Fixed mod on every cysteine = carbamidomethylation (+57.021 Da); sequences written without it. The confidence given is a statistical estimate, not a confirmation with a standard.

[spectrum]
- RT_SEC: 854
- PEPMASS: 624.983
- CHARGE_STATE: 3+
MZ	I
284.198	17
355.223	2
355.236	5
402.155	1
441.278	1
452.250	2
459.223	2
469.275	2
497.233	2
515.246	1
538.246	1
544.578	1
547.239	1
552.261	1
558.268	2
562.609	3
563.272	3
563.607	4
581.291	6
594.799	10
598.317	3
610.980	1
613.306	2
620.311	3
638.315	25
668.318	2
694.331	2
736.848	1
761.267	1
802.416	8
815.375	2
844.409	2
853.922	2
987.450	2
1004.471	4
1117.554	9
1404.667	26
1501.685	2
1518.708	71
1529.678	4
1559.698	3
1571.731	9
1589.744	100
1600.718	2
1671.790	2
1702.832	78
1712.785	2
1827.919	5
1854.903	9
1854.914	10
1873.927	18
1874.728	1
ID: GIIANESALSDVRGEEGR
Match confidence: very high
Alternatives: none found
PTMs: none
Chemical formula: C76H129N25O30
Calculated monoisotopic mass: 1871.9337 Da
Share of listed intensity explained: 81%
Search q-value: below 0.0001
Order not fixed by the main ion series: G1-I2, V12-R13, G14-R18
Annotation: 284.198 is b3; 355.236 is b4; 441.278 is a5; 452.250 is b5-NH3; 459.223 is y8++; 469.275 is b5; 547.239 is y5; 581.291 is b6-NH3; 594.799 is y11++; 598.317 is b6; 638.315 is y12++; 668.318 is b7-NH3; 802.416 is y7; 987.450 is y9-NH3; 1004.471 is y9; 1117.554 is y10; 1404.667 is y13; 1501.685 is y14-NH3; 1518.708 is y14; 1571.731 is y15-H2O; 1589.744 is y15; 1702.832 is y16

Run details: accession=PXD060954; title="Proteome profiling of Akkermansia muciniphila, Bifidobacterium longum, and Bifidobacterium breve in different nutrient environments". organism=Akkermansia muciniphila ATCC BAA-835. Conditions of this sample: strain: ATCC BAA-835; treatment: monoculture; medium: BHI base medium; material: cell pellet; time: 24 h. For digestion, trypsin was used. Mass spectrometer used: timsTOF Pro.